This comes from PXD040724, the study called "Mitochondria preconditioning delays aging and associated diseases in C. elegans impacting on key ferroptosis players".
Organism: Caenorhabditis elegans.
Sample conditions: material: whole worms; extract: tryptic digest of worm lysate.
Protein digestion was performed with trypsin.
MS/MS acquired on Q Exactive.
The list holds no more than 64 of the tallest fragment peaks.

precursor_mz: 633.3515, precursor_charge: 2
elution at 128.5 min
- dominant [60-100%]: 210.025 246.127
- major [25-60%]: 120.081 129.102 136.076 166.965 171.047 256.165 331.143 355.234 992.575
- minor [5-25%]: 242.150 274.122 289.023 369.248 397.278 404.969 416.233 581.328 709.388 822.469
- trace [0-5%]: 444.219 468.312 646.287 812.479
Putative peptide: C[Carbamidomethyl]LGILQLSSFK, 99%
Calculated monoisotopic mass: 1264.6849 Da
Error: +2.8 ppm
Explained intensity: 55%
Bonds covered: 5 of 10
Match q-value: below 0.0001
From protein: Aminomethyltransferase folate-binding domain-containing protein (CELE_F39H2.3, G5EE11)
Location: 234-244
Peaks accounted for: 120.081 [imm F], 129.102 [y1-H2O], 242.150 [LQ internal], 246.127 [a2], 274.122 [b2], 331.143 [b3], 355.234 [ILQ internal], 397.278 [LGIL internal], 581.328 [y5], 709.388 [y6], 822.469 [y7], 992.575 [y9]